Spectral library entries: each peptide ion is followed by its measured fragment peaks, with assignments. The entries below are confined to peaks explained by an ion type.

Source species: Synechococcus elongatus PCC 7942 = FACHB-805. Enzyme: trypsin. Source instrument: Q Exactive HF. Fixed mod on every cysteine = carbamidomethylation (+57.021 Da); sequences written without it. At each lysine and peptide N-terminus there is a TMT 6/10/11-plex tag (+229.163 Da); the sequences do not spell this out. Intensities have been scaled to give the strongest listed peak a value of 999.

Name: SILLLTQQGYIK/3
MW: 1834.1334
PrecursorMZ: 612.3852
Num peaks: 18
136.076 430 Y immonium
230.114 153 int TQ
230.170 675 tag ion
317.202 133 b(1)
376.276 954 y(1)
402.292 89 a(2)
430.286 373 b(2)
489.360 621 y(2)
543.371 944 b(3)
628.459 73 a(4)
652.423 166 y(3)
656.455 999 b(4)
709.445 437 y(4)
769.539 356 b(5)
820.476 88 y(5)-NH3
837.503 103 y(5)
852.576 91 b(6)-H2O
870.586 85 b(6)
Confidence in the match: 99%